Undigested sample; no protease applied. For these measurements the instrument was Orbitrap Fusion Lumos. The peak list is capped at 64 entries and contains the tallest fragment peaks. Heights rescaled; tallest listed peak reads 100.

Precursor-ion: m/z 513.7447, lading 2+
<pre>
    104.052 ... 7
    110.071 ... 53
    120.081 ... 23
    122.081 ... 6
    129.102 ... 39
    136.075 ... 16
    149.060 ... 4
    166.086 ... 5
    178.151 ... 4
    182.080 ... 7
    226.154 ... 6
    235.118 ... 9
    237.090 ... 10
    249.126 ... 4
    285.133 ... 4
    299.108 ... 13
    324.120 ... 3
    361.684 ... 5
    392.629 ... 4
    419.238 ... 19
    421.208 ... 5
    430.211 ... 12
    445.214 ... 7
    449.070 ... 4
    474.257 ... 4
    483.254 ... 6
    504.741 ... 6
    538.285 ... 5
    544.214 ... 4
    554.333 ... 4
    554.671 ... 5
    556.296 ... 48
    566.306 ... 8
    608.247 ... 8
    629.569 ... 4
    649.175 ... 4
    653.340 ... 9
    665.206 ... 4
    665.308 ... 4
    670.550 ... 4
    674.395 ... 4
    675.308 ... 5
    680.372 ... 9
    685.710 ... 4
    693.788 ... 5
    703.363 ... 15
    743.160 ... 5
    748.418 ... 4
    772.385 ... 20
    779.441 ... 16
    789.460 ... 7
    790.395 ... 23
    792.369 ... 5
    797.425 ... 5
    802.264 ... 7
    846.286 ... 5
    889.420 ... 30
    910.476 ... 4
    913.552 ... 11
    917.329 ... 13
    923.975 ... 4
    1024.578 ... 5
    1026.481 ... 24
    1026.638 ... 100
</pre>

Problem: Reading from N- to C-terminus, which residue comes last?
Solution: Methionine (M).

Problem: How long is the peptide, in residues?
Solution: 9 residues.

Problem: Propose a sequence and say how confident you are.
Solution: HPAIHFSSM [99%]

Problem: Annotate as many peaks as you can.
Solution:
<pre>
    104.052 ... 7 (imm. M)
    110.071 ... 53 (imm. H)
    120.081 ... 23 (imm. F)
    122.081 ... 6 (?)
    129.102 ... 39 (?)
    136.075 ... 16 (?)
    149.060 ... 4 (?)
    166.086 ... 5 (?)
    178.151 ... 4 (?)
    182.080 ... 7 (?)
    226.154 ... 6 (?)
    235.118 ... 9 (b2)
    237.090 ... 10 (y2)
    249.126 ... 4 (?)
    285.133 ... 4 (int(HF))
    299.108 ... 13 (?)
    324.120 ... 3 (y3)
    361.684 ... 5 (?)
    392.629 ... 4 (?)
    419.238 ... 19 (b4)
    421.208 ... 5 (?)
    430.211 ... 12 (b8-H2O^2)
    445.214 ... 7 (y8^2)
    449.070 ... 4 (?)
    474.257 ... 4 (?)
    483.254 ... 6 (?)
    504.741 ... 6 (parent-H2O^2)
    538.285 ... 5 (b5-H2O)
    544.214 ... 4 (?)
    554.333 ... 4 (?)
    554.671 ... 5 (?)
    556.296 ... 48 (b5)
    566.306 ... 8 (int(PAIHF))
    608.247 ... 8 (y5)
    629.569 ... 4 (?)
    649.175 ... 4 (?)
    653.340 ... 9 (int(PAIHFS))
    665.206 ... 4 (?)
    665.308 ... 4 (?)
    670.550 ... 4 (?)
    674.395 ... 4 (?)
    675.308 ... 5 (?)
    680.372 ... 9 (?)
    685.710 ... 4 (?)
    693.788 ... 5 (?)
    703.363 ... 15 (b6)
    743.160 ... 5 (?)
    748.418 ... 4 (?)
    772.385 ... 20 (b7-H2O)
    779.441 ... 16 (?)
    789.460 ... 7 (?)
    790.395 ... 23 (b7)
    792.369 ... 5 (y7)
    797.425 ... 5 (?)
    802.264 ... 7 (?)
    846.286 ... 5 (?)
    889.420 ... 30 (y8)
    910.476 ... 4 (?)
    913.552 ... 11 (?)
    917.329 ... 13 (?)
    923.975 ... 4 (?)
    1024.578 ... 5 (?)
    1026.481 ... 24 (parent)
    1026.638 ... 100 (?)
</pre>

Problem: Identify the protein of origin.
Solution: Dehydrogenase/reductase SDR family member 12 (DHRS12, A0PJE2, Homo sapiens), residues 219 to 227.